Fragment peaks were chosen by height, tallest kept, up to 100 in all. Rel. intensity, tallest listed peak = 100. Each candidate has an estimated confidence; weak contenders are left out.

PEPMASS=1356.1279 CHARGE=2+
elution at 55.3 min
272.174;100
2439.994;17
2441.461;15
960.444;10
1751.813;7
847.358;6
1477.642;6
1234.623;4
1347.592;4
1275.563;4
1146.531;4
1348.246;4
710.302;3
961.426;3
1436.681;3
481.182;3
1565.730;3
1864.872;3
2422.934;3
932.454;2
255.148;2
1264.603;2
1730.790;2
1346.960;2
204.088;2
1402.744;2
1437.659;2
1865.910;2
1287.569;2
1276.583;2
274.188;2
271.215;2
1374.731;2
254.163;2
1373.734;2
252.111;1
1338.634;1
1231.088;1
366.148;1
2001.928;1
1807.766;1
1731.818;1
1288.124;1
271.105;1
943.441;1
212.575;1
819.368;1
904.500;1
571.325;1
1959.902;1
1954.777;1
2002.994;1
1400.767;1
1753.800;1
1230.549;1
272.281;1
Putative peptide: HNNDTQHIWESDSNEFSVIADPR [99%]
Modified residues: none; Formula: C115H167N35O42; Share of listed intensity explained: 68%; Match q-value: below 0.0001
Peak labels:
| m/z | ion |
|---|---|
| 252.111 | b2 |
| 254.163 | y2-H2O |
| 255.148 | y2-NH3 |
| 272.174 | y2 |
| 366.148 | b3 |
| 481.182 | b4 |
| 571.325 | y5 |
| 710.302 | b6 |
| 847.358 | b7 |
| 904.500 | y8 |
| 960.444 | b8 |
| 1146.531 | b9 |
| 1230.549 | y21^2+ |
| 1234.623 | y11 |
| 1275.563 | b10 |
| 1287.569 | y22^2+ |
| 1347.592 | precursor-NH3^2+ |
| 1436.681 | y13 |
| 1477.642 | b12 |
| 1565.730 | y14 |
| 1751.813 | y15 |
| 1807.766 | b15 |
| 1864.872 | y16 |
| 1954.777 | b16 |
| 2001.928 | y17 |

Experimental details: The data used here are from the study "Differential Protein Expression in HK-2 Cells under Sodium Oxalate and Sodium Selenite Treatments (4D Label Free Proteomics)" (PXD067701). Taxonomy: Homo sapiens. Conditions of this sample: strain: HK-2; material: cells. The enzyme used for digestion was trypsin. MS2 spectra: HCD, acquired on Q Exactive.